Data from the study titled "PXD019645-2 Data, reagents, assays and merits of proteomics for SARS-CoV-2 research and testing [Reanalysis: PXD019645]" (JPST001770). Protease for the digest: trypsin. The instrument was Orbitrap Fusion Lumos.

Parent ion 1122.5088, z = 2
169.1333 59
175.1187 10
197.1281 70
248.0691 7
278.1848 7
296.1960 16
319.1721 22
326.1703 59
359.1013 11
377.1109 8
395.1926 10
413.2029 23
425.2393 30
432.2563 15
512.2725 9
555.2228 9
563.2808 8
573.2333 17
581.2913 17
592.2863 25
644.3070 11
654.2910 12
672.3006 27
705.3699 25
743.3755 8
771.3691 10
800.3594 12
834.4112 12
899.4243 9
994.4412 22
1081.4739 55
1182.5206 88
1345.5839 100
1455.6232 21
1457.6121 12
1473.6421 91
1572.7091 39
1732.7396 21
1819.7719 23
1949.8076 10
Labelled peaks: a2+ at 169.1333; y1+ at 175.1187; b2+ at 197.1281; internal SC(cam) at 248.0691; b3-H2O+ at 278.1848; b3+ at 296.1960; y3+ at 319.1721; internal PVE at 326.1703; internal ESC(cam)-H2O at 359.1013; internal ESC(cam) at 377.1109; internal PVES at 413.2029; b4+ at 425.2393; y4+ at 432.2563; b5+ at 512.2725; internal PVESC(cam) at 573.2333; y5+ at 592.2863; a6+ at 644.3070; b6-H2O+ at 654.2910; b6+ at 672.3006; y6+ at 705.3699; a7+ at 743.3755; b7+ at 771.3691; y7+ at 834.4112; b8+ at 899.4243; y8+ at 994.4412; y9+ at 1081.4739; y10+ at 1182.5206; y11+ at 1345.5839; y12-H2O+ at 1455.6232; y12+ at 1473.6421; y13+ at 1572.7091; y14+ at 1732.7396; y15+ at 1819.7719
Best match: VPVESC(cam)VQYTSC(cam)ELC(cam)LGSR - firm
Chemical formula: C92H150N26O33S3
Backbone bonds with an ion: 16 of 18
Residues the ladder does not order: V1-P2, G17-S18